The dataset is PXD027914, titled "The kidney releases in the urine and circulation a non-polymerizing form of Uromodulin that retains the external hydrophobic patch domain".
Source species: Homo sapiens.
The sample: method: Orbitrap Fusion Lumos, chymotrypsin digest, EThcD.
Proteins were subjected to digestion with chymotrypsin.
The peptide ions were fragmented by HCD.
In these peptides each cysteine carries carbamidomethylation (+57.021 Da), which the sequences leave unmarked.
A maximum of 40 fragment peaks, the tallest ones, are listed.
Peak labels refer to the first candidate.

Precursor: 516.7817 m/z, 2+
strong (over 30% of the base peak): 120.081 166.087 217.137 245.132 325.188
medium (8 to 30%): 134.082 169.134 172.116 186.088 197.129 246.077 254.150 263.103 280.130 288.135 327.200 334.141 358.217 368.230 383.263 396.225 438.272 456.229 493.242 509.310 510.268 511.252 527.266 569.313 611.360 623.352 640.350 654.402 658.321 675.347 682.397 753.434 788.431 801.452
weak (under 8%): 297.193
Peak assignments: 166.087 (y1), 280.130 (y2), 675.347 (y7), 788.431 (y8), 245.132 (b2), 358.217 (b3), 611.360 (b6), 682.397 (b7), 753.434 (b8), 263.103 (y2-17), 334.141 (y3-17), 658.321 (y7-17), 217.137 (a2), 654.402 (a7), 169.134 (int(PV-28)), 186.088 (int(AN)), 197.129 (int(PV)), 254.150 (int(PVG)), 325.188 (int(PVGA)), 396.225 (int(PVGAA)), 510.268 (int(PVGAAN)), 120.081 (imm. F)
Assignment: MILPVGAANF (99%)
Elemental formula: C48H77N11O12S; Precursor error: +1.4 ppm; Matched intensity: 73%; From protein: Alpha-enolase (ENO1, P06733); Order not fixed by the main ion series: M1-I2, P4-G6